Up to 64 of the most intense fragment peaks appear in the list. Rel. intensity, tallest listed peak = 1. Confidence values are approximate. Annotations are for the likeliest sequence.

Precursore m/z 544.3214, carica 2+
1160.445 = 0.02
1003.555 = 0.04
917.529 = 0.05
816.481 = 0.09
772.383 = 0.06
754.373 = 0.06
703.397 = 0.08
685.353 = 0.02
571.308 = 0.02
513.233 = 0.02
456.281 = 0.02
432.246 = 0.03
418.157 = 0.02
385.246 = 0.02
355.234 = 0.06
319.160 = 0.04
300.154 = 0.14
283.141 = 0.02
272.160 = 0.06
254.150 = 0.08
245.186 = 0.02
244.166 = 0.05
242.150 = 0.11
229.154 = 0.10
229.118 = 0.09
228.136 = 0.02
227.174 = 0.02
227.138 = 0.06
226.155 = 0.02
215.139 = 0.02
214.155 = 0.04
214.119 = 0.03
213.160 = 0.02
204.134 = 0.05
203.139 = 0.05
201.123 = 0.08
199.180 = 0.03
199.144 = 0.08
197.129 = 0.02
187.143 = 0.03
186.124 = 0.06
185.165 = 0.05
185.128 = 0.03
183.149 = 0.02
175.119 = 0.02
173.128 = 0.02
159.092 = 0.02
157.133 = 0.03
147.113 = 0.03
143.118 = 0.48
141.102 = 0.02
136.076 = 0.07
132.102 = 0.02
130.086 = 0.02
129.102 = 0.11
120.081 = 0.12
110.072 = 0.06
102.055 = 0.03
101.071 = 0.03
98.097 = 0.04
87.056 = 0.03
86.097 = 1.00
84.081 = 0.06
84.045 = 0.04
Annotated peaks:
84.081,imm(K-NH3)
86.097,imm(L/I)
129.102,y1-H2O
130.086,y1-NH3
143.118,a1
147.113,y1
157.133,internal-AL-CO
173.128,internal-LS-CO
185.128,internal-AL
186.124,y2-H2O
187.143,internal-TL-CO
197.129,internal-TL-H2O
199.180,internal-LL-CO
201.123,internal-LS
204.134,y2
215.139,internal-TL
227.174,internal-LL
229.118,internal-LD
244.166,a2
254.150,b2-H2O
272.160,b2
319.160,y3
385.246,b3
432.246,y4
703.397,y7
816.481,y8
917.529,y9
Candidate sequences:
#1 [Carbamidomethyl]-LTLSALLDGK 0.45
#2 [Carbamidomethyl]-LTLSALIDGK 0.45
The I/L forms fit the peaks equally well.
Neutral mass: 1086.628 Da

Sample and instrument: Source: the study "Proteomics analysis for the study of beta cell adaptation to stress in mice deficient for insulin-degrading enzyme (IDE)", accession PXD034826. The sample analysed here came from Mus musculus. The sample: strain: NOD; material: pancreatic islets. enzyme=trypsin. Which instrument? timsTOF. Fragment peaks have been charge-reduced to 1+ wherever their charge could be determined.